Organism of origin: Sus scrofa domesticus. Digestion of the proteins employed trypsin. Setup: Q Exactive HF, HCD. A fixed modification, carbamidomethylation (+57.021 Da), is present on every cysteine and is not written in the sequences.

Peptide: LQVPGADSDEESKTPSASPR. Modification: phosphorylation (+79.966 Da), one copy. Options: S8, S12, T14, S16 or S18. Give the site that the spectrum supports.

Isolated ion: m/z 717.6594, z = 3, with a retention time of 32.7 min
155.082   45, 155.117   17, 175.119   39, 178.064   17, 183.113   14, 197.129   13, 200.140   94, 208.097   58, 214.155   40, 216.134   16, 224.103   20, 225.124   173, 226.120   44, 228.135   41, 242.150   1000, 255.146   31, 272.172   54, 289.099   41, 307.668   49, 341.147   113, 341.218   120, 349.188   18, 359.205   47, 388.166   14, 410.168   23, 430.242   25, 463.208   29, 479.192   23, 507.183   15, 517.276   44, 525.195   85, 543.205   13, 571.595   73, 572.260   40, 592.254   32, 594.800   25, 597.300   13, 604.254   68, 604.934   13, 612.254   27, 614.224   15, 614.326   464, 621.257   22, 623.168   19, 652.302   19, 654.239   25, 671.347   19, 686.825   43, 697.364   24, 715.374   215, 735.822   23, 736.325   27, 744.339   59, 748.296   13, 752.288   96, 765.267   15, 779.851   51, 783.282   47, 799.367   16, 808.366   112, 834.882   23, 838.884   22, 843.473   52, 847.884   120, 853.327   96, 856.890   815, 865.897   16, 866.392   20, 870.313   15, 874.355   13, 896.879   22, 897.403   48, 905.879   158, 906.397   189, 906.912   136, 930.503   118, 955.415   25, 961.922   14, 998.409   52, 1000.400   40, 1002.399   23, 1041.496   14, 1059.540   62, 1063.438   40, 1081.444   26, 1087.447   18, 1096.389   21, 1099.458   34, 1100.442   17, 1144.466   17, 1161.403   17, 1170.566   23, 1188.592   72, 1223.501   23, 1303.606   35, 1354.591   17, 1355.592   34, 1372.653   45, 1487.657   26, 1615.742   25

What is seen for y9 at 930.503, y10 at 1059.540 and y11 at 1188.592 fits S8 and does not fit S12. It is S8, and not T14, that fits y7 at 715.374, y9 at 930.503 and y11 at 1188.592. Compatible with y6 at 614.326, y7 at 715.374 and y9 at 930.503: S8. Not compatible: S16. It sits on S8: LQVPGADS[Phospho]DEESKTPSASPR.

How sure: very high, 99%
Fragment matches:
242.15  b2
856.89  y17-H3PO4++
614.33  y6
715.37  y7
225.12  b2-NH3
905.88  y17++
341.22  b3
930.50  y9
341.15  int. PGAD
808.37  y16-H3PO4++
200.14  int. QV-CO
1188.59  y11
604.25  y17+++
1059.54  y10
744.34  y14-H3PO4++
272.17  y2
843.47  y8
779.85  y15-H3PO4++
307.67  y6++
359.21  y3
155.08  int. PG
1372.65  y13-H3PO4
517.28  y5
226.12  int. PGA
686.83  y13-H3PO4++
228.14  int. QV
214.16  a2
175.12  y1
1303.61  y12
255.15  y2-NH3
736.33  y13++ 13C
1487.66  y14-H3PO4
1615.74  y16-H3PO4
955.42  y18++
594.80  y11++
430.24  y4
697.36  y7-H2O
1170.57  y11-H2O
735.82  y13++
896.88  b17++
623.17  int. PGADS[Phospho]D
652.30  y12++
349.19  y7-H2O++
216.13  int. SK
597.30  y6-NH3
197.13  int. VP